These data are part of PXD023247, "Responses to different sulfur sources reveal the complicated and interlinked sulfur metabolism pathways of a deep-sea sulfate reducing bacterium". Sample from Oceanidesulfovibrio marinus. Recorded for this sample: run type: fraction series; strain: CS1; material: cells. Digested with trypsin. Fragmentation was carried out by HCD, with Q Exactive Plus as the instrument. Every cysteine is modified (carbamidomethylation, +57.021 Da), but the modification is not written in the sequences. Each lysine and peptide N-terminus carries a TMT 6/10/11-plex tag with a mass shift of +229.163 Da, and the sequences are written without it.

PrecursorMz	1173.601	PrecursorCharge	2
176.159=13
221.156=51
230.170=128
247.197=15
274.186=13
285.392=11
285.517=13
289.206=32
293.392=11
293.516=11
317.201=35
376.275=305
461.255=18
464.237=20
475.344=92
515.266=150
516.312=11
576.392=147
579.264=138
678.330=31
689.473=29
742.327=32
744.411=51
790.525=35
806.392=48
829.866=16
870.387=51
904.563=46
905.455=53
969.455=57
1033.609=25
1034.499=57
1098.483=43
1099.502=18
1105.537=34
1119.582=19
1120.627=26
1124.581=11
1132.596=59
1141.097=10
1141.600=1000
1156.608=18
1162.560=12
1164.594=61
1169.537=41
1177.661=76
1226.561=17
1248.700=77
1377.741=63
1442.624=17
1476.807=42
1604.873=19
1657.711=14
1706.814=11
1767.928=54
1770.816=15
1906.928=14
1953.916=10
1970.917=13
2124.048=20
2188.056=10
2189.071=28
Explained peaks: 230.170: whole tag | 289.206: a1 | 317.201: b1 | 376.275: y1 | 464.237: b2 | 475.344: y2 | 515.266: b3-CH4SO | 576.392: y3 | 579.264: b3 | 678.330: b4-CH4SO | 689.473: y4 | 742.327: b4 | 790.525: y5 | 806.392: b5-CH4SO | 870.387: b5 | 904.563: y6 | 905.455: b6-CH4SO | 969.455: b6 | 1033.609: y7 | 1034.499: b7-CH4SO | 1105.537: b8-CH4SO | 1141.600: parent-CH4SO(2+) | 1162.560: b9-CH4SO | 1164.594: parent-H2O(2+) | 1169.537: b8 | 1177.661: y9 | 1226.561: b9 | 1248.700: y10 | 1377.741: y11 | 1442.624: b11 | 1476.807: y12 | 1604.873: y13 | 1657.711: b13 | 1706.814: b14-CH4SO | 1767.928: y14 | 1770.816: b14 | 1906.928: b16-CH4SO | 1970.917: b16
Candidates: {"SM[Oxidation]DYQVEAGSENTLTVK": "99%"}
Modified residues: oxidation on M2 | Calculated mass: 2345.1826 Da | Backbone bonds with an ion: 16 of 16 | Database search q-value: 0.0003 | Measured neutral mass: 2345.187 Da | Stretches of unproven order: none